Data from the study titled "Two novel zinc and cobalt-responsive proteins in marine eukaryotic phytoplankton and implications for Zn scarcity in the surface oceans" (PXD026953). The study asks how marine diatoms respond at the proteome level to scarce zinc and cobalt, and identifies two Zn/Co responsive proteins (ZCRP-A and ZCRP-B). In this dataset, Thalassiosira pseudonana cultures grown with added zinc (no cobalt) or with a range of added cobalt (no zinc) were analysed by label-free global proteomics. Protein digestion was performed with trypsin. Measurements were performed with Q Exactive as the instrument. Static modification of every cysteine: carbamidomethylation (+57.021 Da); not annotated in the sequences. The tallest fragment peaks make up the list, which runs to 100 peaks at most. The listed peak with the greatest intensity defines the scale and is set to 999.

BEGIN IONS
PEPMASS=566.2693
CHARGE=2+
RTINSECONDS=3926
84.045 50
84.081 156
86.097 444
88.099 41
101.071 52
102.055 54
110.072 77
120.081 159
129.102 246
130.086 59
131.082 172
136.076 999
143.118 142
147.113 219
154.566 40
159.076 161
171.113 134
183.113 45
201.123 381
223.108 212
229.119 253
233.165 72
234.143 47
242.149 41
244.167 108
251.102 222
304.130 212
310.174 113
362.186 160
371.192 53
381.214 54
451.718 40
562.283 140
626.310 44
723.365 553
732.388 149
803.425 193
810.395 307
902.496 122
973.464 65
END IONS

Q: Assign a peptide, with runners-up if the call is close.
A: ASYSPSFSASK (99%)

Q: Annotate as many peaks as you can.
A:
84.081 immonium K-NH3
120.081 immonium F
129.102 y1-H2O
130.086 y1-NH3
131.082 a2
136.076 immonium Y
147.113 y1
159.076 b2
223.108 SY-CO internal
234.143 y2
251.102 SY internal
304.130 b3-H2O
362.186 y7(2+)
626.310 y6
723.365 y7
810.395 y8
973.464 y9

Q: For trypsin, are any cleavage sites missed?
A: The peptide contains none.